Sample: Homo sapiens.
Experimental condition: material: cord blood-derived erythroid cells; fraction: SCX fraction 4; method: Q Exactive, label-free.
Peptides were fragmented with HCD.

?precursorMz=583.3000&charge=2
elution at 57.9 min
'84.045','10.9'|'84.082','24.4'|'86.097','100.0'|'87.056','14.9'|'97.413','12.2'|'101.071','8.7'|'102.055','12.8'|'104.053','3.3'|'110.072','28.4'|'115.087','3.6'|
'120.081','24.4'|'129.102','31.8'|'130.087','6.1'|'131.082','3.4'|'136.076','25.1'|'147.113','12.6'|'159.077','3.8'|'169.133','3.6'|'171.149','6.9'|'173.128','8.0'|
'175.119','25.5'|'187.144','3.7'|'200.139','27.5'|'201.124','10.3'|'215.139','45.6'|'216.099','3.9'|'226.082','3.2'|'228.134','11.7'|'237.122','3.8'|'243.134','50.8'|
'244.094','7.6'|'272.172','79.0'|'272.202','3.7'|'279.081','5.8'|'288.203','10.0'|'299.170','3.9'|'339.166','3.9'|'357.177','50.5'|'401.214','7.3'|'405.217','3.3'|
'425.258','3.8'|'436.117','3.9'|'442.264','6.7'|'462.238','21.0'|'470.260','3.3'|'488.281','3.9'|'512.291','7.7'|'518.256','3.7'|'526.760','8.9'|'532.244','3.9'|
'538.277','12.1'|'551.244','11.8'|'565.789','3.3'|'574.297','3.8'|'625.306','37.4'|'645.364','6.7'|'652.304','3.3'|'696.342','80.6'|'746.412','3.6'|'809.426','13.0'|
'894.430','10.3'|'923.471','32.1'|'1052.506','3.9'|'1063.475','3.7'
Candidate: LENIASHEPR
Match probability: 99%
Share of listed intensity explained: 73%
Protein match: Spectrin alpha chain, erythrocytic 1 (SPTA1, P02549)
Taxon: Homo sapiens
Measured neutral mass: 1164.585 Da
Order taken from the database: none
Fragment annotation:
E-H2O immonium	84.045
L/I immonium	86.097
N immonium	87.056
E immonium	102.055
H immonium	110.072
internal AS-CO	131.082
internal AS	159.077
y1	175.119
internal NI-CO	200.139
a2	215.139
internal EN-CO	216.099
internal EN-H2O	226.082
internal NI	228.134
b2	243.134
internal EN	244.094
y2	272.172
internal NIA	299.170
b3-H2O	339.166
b3	357.177
y3	401.214
y7^2+	405.217
a4	442.264
y8^2+	462.238
b4	470.260
y9^2+	526.760
y4	538.277
parent-H2O^2+	574.297
y5	625.306
y6	696.342
y7	809.426
b8	894.430
y8	923.471
y9	1052.506